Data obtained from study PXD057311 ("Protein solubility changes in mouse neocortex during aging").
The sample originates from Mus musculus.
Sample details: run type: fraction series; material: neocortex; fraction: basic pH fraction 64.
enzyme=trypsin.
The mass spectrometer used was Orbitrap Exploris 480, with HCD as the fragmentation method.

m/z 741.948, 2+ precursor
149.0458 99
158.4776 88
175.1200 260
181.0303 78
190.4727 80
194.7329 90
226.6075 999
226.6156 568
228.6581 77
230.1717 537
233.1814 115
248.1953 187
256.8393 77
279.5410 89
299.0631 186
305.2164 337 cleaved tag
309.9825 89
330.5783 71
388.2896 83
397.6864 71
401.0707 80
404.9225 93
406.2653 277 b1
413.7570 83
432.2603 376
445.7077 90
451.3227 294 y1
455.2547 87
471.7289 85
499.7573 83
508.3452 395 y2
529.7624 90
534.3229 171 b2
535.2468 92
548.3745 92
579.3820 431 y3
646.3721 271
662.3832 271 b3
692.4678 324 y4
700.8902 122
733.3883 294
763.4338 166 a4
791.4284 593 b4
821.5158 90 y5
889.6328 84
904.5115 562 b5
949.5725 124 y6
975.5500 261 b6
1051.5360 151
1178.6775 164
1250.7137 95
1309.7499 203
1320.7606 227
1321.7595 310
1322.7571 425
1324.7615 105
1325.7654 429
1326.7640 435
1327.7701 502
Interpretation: [TMTpro]-TQQEIAGK[TMTpro]
Estimated confidence: confident
Mods: a TMTpro tag on the N-terminus and a TMTpro tag on K8
Chemical formula: C52[13C]14H113N13[15N]4O20
Intensity explained: 33%
Source protein: Uncharacterized protein C8orf76 homolog (Q9D2X8)
Taxon: Mus musculus
Precursor neutral mass: 1481.881 Da
Residues whose order the peaks leave open: none